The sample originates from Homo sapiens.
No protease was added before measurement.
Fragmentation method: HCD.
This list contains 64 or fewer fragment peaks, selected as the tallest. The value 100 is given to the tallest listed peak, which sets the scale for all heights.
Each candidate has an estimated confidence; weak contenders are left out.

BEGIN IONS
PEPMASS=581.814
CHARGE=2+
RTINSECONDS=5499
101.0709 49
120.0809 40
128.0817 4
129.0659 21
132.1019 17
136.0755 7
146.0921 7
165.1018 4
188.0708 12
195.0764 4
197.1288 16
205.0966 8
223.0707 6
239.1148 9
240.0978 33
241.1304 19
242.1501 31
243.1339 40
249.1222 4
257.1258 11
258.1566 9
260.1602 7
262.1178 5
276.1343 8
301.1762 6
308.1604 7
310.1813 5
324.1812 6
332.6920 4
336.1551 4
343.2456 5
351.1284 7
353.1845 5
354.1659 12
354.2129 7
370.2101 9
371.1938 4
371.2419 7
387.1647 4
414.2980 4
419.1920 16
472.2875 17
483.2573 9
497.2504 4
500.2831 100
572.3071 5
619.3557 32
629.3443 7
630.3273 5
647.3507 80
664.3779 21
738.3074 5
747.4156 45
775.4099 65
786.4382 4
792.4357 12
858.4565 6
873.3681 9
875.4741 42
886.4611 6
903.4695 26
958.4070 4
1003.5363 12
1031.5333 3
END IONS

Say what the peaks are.
132.1019 y1; 260.1602 y2; 258.1566 b2; 371.2419 b3; 500.2831 b4; 647.3507 b5; 324.1812 b5++; 775.4099 b6; 903.4695 b7; 1031.5333 b8; 242.1501 y2-H2O; 243.1339 y2-NH3; 370.2101 y3-H2O; 371.1938 y3-NH3; 241.1304 b2-NH3; 354.2129 b3-NH3; 483.2573 b4-NH3; 629.3443 b5-H2O; 630.3273 b5-NH3; 343.2456 a3; 472.2875 a4; 619.3557 a5; 747.4156 a6; 875.4741 a7; 1003.5363 a8; 257.1258 int. QQ; 276.1343 int. FQ; 101.0709 Q immonium; 120.0809 F immonium

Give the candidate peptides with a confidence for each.
TRLEFQQQL
Assignment confidence: secure

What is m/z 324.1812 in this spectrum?
m/z 324.1812 is assigned as b5++, that is, the first 5 residues (TRLEF), charge 2+.

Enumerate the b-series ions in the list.
b2, b3, b4, b5, b6, b7 and b8.

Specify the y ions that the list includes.
y1 and y2.